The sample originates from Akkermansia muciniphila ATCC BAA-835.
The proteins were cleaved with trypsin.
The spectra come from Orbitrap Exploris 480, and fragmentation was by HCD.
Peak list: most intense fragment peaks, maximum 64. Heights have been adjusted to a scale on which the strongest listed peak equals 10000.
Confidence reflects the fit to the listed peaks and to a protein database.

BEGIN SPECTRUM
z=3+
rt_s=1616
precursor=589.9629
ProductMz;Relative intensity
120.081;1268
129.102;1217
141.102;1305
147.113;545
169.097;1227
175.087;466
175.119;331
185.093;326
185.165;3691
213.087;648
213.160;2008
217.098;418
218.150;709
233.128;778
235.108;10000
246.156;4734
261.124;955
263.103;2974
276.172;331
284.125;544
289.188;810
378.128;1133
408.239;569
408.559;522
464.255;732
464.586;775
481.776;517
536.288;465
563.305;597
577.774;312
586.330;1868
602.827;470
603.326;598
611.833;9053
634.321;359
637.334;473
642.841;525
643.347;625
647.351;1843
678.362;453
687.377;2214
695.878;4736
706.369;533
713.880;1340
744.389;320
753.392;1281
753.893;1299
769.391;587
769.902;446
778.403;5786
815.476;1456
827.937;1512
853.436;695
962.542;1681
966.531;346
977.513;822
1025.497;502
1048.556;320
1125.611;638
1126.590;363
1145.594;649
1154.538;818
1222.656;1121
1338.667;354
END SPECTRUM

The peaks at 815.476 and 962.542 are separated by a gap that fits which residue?
Gap: 147.066 | Match: phenylalanine (F) | Residue mass: 147.068

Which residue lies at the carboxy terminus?
Arginine [R].

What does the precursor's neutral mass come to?
Take the m/z, subtract 1.00728, multiply what remains by 3, and you get 1766.867 Da.

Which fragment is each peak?
175.119,y(1)+ +R
246.156,y(2)+ +A
586.330,y(5)+ +PKD
687.377,y(6)+ +T
815.476,y(7)+ +K
408.239,y(7)++
962.542,y(8)+ +F
481.776,y(8)++
1125.611,y(9)+ +Y
563.305,y(9)++
1222.656,y(10)+ +P
611.833,y(10)++
647.351,y(11)++ +A
695.878,y(12)++ +P
464.255,y(12)+++
753.392,y(13)++ +D
263.103,b(2)+ +DF
378.128,b(3)+ +D
602.827,y(10)-H2O++
603.326,y(10)-NH3++
744.389,y(13)-H2O++
235.108,a(2)+
141.102,int PA-CO
169.097,int PA
185.093,int DP-CO
213.087,int DP
233.128,int PY-CO
261.124,int PY
276.172,int FK
284.125,int DPA
536.288,int PYFK
637.334,int PYFKT
120.081,Imm-F
464.586,y(12)+++ isotope
753.893,y(13)++ isotope

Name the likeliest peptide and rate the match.
DFDPAPYFKTPKDAR
Confidence: near certain
Not ruled out: n/a